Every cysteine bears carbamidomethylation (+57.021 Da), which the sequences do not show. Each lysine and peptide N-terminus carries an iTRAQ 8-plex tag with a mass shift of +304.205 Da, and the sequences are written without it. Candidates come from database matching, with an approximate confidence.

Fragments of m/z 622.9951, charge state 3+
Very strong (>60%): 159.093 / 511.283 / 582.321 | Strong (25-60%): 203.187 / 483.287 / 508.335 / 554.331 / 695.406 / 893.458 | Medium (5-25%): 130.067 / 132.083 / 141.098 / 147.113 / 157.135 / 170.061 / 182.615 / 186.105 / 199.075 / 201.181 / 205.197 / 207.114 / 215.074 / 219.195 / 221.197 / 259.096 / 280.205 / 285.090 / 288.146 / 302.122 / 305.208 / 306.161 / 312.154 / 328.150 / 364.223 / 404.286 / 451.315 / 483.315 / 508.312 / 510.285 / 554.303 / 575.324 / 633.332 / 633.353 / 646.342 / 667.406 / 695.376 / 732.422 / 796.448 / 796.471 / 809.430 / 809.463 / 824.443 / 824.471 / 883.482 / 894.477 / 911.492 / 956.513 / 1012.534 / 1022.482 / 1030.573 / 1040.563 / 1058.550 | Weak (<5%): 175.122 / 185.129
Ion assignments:
175.122: y1 +R
575.324: y5
646.342: y6 +A
1022.482: y9 +NDF
404.286: b1 +V
633.353: b3 +ND
732.422: b4 +V
Putative peptide: VNDVINDFASEALR
Confidence: 90%
Modified residues: only the fixed ones
Elemental formula: C74[13C]7H131N22[15N]O27
Monoisotopic mass: 1865.9790 Da
Matched intensity: 6%
Bond coverage: 7 of 13
Protein match: Calcium-transporting ATPase (Ahy_B02g060083, A0A445AHT7)
Residues: 448-461
Organism: Arachis hypogaea
Precursor neutral mass: 1865.963 Da

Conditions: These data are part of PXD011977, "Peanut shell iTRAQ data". Origin (species): Arachis hypogaea. The sample: run type: fraction series; material: shell; extract: high-pH reversed-phase peptide fraction; itraq channels: mixed treatment conditions. Cleavage enzyme: trypsin. Analysis was carried out on TripleTOF 5600.